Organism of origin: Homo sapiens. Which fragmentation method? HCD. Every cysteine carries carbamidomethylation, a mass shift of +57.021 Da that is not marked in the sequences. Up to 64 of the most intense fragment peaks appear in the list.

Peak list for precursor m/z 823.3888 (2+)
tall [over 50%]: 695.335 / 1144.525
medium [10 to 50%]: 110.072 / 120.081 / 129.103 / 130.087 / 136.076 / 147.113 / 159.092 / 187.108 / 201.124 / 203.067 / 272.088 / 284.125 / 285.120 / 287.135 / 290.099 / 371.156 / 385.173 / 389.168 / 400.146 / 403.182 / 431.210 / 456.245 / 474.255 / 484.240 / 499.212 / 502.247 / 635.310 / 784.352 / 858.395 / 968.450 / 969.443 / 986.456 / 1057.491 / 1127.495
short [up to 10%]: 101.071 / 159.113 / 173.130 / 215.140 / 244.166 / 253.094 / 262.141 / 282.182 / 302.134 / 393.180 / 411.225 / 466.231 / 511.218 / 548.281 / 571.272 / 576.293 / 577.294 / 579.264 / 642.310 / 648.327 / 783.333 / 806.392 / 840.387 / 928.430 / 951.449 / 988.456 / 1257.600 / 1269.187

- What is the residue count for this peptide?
  15 amino acid residues.

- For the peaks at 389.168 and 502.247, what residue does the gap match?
  With a residue mass of 113.084, leucine or isoleucine (L/I) matches the gap of 113.079.

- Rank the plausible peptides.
  VSDSISAQYPVVDHE
Reliability: 0.99

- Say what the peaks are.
  imm(Q): 101.071
imm(H): 110.072
imm(Y): 136.076
a(2): 159.113
internal SI-CO: 173.130
b(2): 187.108
internal SI: 201.124
internal SD: 203.067
internal DH: 253.094
internal SDS-H2O: 272.088
b(3)-H2O: 284.125
y(2): 285.120
internal SAQ: 287.135
internal SDS: 290.099
b(3): 302.134
b(4)-H2O: 371.156
b(4): 389.168
y(3): 400.146
internal SDSI: 403.182
internal PVVD: 411.225
a(5): 474.255
b(5)-H2O: 484.240
y(4): 499.212
b(5): 502.247
internal PVVDH: 548.281
b(6)-H2O: 571.272
b(7)-H2O: 642.310
y(6): 695.335
y(7)-H2O: 840.387
y(7): 858.395
b(9): 951.449
y(8)-H2O: 968.450
y(8)-NH3: 969.443
y(8): 986.456
y(9): 1057.491
y(10)-NH3: 1127.495
y(10): 1144.525
y(11): 1257.600